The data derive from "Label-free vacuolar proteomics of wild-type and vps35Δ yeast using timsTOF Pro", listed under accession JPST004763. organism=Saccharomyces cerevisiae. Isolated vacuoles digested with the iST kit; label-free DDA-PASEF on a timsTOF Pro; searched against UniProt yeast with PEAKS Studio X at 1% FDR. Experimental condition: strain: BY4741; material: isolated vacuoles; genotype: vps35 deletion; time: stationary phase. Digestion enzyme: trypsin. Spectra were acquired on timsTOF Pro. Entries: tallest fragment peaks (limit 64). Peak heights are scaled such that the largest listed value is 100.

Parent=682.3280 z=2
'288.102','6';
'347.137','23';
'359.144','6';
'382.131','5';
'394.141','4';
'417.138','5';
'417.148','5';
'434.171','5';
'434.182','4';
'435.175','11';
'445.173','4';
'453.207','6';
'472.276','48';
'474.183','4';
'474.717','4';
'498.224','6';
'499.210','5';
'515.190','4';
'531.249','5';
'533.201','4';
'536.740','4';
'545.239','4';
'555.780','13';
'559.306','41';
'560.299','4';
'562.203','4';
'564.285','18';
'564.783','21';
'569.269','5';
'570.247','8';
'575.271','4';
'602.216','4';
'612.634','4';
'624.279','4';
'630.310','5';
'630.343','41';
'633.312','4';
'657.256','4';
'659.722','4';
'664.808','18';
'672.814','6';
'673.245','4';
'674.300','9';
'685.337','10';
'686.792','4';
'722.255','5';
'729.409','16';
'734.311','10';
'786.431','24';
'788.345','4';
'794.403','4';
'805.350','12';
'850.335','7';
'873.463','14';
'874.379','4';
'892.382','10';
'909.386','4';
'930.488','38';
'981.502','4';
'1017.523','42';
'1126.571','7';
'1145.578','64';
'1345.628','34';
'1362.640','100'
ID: SMQSGSGVASPIDK (high)
Mods: none | Mass error: -2.6 ppm | Share of listed intensity explained: 54% | Cleavages seen: 9 of 13 | Order not shown by the fragments: S1-M2, P11-K14
Peak assignments:
b3: 347.137
b4-NH3: 417.148
b4: 434.171
y4: 472.276
y5: 559.306
y12-H2O(2+): 564.285
y12-NH3(2+): 564.783
y6: 630.343
y7: 729.409
b8: 734.311
y8: 786.431
b9: 805.350
y9: 873.463
b10-H2O: 874.379
b10: 892.382
y10: 930.488
y11: 1017.523
y12: 1145.578